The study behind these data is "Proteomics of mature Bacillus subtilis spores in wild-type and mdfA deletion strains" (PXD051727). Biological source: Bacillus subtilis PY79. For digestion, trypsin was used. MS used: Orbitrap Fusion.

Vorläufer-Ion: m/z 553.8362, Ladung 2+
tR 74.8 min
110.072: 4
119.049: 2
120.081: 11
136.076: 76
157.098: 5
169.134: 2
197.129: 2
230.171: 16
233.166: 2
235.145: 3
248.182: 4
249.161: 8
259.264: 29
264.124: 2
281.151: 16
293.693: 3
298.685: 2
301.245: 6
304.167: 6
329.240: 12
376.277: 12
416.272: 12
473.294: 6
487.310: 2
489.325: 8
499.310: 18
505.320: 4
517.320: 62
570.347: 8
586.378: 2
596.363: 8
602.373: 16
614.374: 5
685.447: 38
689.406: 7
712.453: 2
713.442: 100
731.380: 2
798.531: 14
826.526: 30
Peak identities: immonium Y (136.076), int PV-CO (169.134), int PV (197.129), whole tag (230.171), y2 (281.151), a1 (301.245), b1 (329.240), b2 (416.272), a3 (489.325), b3-H2O (499.310), b3 (517.320), a4 (586.378), b4-H2O (596.363), b4 (614.374), a5 (685.447), b5 (713.442), a6 (798.531), b6 (826.526)
Best match: (+229.16)-VSTPVLYV, 99%
Modified residues: a TMT 6/10/11-plex tag on the N-terminus
Bonds covered: 6 of 7